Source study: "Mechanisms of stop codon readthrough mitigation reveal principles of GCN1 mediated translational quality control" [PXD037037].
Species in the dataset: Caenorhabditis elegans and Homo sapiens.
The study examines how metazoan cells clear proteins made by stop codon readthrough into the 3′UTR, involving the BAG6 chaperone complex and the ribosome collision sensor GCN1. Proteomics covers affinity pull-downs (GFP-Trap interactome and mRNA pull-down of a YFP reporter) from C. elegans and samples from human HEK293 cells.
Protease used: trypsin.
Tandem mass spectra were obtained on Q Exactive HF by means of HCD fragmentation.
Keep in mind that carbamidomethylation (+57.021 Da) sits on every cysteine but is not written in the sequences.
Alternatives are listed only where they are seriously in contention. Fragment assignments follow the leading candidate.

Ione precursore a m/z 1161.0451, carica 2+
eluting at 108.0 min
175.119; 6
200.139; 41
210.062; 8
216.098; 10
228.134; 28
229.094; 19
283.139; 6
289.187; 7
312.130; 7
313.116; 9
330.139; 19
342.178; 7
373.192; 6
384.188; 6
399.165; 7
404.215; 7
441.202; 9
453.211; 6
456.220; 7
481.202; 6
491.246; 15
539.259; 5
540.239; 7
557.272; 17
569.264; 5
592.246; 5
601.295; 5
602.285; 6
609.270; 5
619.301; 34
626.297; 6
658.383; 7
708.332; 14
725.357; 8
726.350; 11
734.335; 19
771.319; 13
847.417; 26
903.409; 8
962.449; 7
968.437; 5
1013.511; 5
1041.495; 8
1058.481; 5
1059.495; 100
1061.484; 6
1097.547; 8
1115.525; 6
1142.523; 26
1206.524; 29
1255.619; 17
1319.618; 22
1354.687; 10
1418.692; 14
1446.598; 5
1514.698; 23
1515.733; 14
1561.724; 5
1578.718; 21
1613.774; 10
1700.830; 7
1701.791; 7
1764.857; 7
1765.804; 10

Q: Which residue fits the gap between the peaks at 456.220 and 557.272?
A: Gap: 101.052 | Match: threonine (T) | Residue mass: 101.048

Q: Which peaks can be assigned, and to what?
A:
- 1059.495: y10
- 200.139: a2
- 619.301: y6
- 1206.524: y11
- 228.134: b2
- 847.417: y8
- 1319.618: y12
- 1578.718: y14
- 734.335: y7
- 229.094: internal NN
- 330.139: internal NNT
- 557.272: b5
- 1255.619: y12-CH4SO
- 491.246: y5
- 1418.692: y13
- 726.350: b7-NH3
- 216.098: internal NT
- 1354.687: y13-CH4SO
- 441.202: internal PDLD
- 903.409: b8
- 1041.495: y10-H2O
- 725.357: b7-H2O
- 1097.547: b10-H2O
- 312.130: internal NNT-H2O
- 404.215: y4
- 289.187: y3
- 456.220: b4
- 1700.830: y16-CH4SO
- 962.449: y9
- 342.178: b3
- 540.239: b5-NH3
- 373.192: internal CVI
- 602.285: y6-NH3
- 626.297: b6-H2O
- 539.259: b5-H2O
- 601.295: y6-H2O

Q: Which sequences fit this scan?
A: {"NINNTSVCVIM[Oxidation]PDLDQSDAAK": "99%"}

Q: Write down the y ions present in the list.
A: y3, y4, y5, y6, y7, y8, y9, y10, y11, y12, y13 and y14.

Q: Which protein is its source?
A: Ribosomal L1 domain-containing protein (CELE_F53F4.11, Q20720, Caenorhabditis elegans), residues 231 to 251.